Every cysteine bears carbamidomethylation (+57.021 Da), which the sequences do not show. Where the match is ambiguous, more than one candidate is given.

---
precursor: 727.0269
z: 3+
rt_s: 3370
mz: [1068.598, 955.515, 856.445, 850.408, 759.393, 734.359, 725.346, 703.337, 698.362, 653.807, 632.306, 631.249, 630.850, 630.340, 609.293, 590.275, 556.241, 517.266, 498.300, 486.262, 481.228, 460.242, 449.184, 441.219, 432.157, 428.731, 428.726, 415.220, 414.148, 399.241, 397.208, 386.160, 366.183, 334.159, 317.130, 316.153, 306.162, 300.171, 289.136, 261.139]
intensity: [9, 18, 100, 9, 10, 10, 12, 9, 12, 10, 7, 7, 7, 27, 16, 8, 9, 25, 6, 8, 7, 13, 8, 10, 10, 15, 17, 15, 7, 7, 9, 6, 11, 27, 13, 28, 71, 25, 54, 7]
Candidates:
1) WFDTNYHFIVPELGPDTK | 99%
PTMs: none | Elemental formula: C104H143N23O29 | Calculated mass: 2178.0422 Da | Precursor error: +7.6 ppm | Matched intensity: 50% | Backbone bonds with an ion: 8 of 17 | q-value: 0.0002 | Observed mass: 2178.059 Da | Order not fixed by the main ion series: W1-F2, T4-F8, E12-L13, P15-K18
Labelled peaks: 306.162 a2; 334.159 b2; 397.208 PELG internal; 428.726 y8^2; 449.184 b3; 460.242 y4; 517.266 y5; 556.241 b8^2; 609.293 PELGPD internal; 653.807 b10-NH3^2; 759.393 y7; 856.445 y8; 955.515 y9; 1068.598 y10

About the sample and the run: The origin of the sample is Hordeum vulgare. Sample conditions: strain: Morex. The peptides come from proteins digested with trypsin. Instrument for these spectra: maXis.